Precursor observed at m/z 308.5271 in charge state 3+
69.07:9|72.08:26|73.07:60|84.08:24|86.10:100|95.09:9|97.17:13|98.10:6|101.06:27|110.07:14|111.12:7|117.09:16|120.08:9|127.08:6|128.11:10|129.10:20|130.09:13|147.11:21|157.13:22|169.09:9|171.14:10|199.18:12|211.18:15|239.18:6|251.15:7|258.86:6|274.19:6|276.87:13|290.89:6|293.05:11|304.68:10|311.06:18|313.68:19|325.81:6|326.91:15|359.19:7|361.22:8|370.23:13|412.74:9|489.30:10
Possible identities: {"ALLHTQLK": "near certain"}
Formula: C42H74N12O11 | Monoisotopic mass: 922.5600 Da | Error: -0.6 ppm | Explained intensity: 44% | Backbone bonds with an ion: 4 of 7 | Source protein: LD45758p (MICAL-like, Q9VU34) | Location: 656-663 | Taxon: Drosophila melanogaster
Explained peaks:
84.08 → K-NH3 immonium
86.10 → L/I immonium
110.07 → H immonium
129.10 → y1-H2O
130.09 → y1-NH3
147.11 → y1
157.13 → a2
304.68 → y5-H2O++
313.68 → y5++
361.22 → y6-H2O++
370.23 → y6++
489.30 → y4

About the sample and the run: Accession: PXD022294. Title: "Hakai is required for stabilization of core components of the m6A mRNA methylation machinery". Species sampled: Drosophila melanogaster. Experimental condition: strain: S2R+; material: cells; genotype: control knockdown (lacZ dsRNA). Proteins were subjected to digestion with trypsin. Data were collected with HCD fragmentation on Q Exactive Plus.